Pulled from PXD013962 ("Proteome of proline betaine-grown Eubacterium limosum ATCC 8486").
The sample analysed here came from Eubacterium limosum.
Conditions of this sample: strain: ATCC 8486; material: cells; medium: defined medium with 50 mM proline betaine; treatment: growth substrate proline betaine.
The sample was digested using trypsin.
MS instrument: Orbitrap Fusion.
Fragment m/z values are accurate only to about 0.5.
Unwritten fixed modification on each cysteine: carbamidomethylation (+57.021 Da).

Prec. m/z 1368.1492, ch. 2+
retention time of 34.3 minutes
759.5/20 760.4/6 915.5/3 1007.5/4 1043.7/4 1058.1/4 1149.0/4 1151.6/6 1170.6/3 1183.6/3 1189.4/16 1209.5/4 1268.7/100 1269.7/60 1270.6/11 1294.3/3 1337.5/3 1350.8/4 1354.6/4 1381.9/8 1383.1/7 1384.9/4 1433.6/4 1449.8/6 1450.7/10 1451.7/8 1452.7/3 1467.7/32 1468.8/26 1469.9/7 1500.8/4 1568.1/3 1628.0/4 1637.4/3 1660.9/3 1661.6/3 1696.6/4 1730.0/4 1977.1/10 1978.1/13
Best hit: EFVDLCNQYGGAIPGAQGVPENMLR
Confidence: 90%
Competing matches: none in contention
Calculated monoisotopic mass: 2734.2843 Da | Explained intensity: 76% | Backbone bonds with an ion: 6 of 24 | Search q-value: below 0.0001 | Source protein: Fructose-bisphosphate aldolase (B2M23_09815, A0AAC9W332) | Protein's organism: Eubacterium limosum | Order not fixed by the main ion series: E1-Q8, Y9-A12, P14-A16, G18-V19, P20-R25
Peak identities:
y6+ 759.5
y6+ isotope 760.4
y8+ 915.5
y9+ 1043.7
b9-H2O+ 1151.6
b10-NH3+ 1209.5
y12+ 1268.7
y12+ isotope 1269.7
b12-NH3+ 1337.5
b12+ 1354.6
y13+ 1381.9
b13-H2O+ 1449.8
b13-NH3+ 1450.7
b13-NH3+ isotope 1451.7
b13+ 1467.7
b13+ isotope 1468.8
y17+ 1730.0
b19+ 1977.1
b19+ isotope 1978.1